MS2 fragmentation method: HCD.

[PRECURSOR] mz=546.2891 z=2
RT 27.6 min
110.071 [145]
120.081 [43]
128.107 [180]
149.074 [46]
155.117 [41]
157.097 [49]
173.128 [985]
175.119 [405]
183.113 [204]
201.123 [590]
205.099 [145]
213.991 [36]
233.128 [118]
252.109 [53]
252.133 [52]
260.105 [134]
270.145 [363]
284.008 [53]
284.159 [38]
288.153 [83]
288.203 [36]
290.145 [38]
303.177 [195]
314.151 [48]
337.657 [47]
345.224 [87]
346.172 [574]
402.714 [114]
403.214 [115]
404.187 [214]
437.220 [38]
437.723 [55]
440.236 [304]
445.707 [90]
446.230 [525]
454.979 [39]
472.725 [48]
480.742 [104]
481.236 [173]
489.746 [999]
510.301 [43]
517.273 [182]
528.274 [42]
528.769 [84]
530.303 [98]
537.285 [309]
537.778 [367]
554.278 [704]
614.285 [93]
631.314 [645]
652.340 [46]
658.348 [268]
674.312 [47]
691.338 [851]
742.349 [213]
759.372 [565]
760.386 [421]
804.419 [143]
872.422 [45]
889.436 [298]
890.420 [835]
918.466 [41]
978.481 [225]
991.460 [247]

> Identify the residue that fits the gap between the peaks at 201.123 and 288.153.
Taking the difference yields 87.030, in agreement with serine (S), residue mass 87.032.

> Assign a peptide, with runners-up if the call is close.
- ISSLHNHQR	99%

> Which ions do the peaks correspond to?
{"175.119": "y(1) +R", "303.177": "y(2) +Q", "440.236": "y(3) +H", "554.278": "y(4) +N", "691.338": "y(5) +H", "346.172": "y(5) 2+", "804.419": "y(6) +L", "402.714": "y(6) 2+", "446.230": "y(7) 2+ +S", "978.481": "y(8) +S", "489.746": "y(8) 2+", "201.123": "b(2) +IS", "288.153": "b(3) +S", "652.340": "b(6) +LHN", "674.312": "y(5)-NH3", "337.657": "y(5)-NH3 2+", "437.220": "y(7)-H2O 2+", "480.742": "y(8)-H2O 2+", "481.236": "y(8)-NH3 2+", "183.113": "b(2)-H2O", "270.145": "b(3)-H2O", "173.128": "a(2)", "537.285": "prec-H2O 2+", "537.778": "prec-NH3 2+", "252.109": "int. HN", "110.071": "H immonium", "403.214": "y(6) 2+ isotope"}

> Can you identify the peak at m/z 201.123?
m/z 201.123 is assigned as b(2), that is, the first 2 residues (IS), charge 1+.

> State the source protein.
Zinc finger protein 214 (ZNF214, Q9UL59), residues 315 to 323.

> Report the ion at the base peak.
The peak at m/z 489.746 comes from y(8) 2+, that is, the last 8 residues (SSLHNHQR), charge 2+.

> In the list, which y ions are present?
y1, y2, y3, y4, y5, y6, y7 and y8.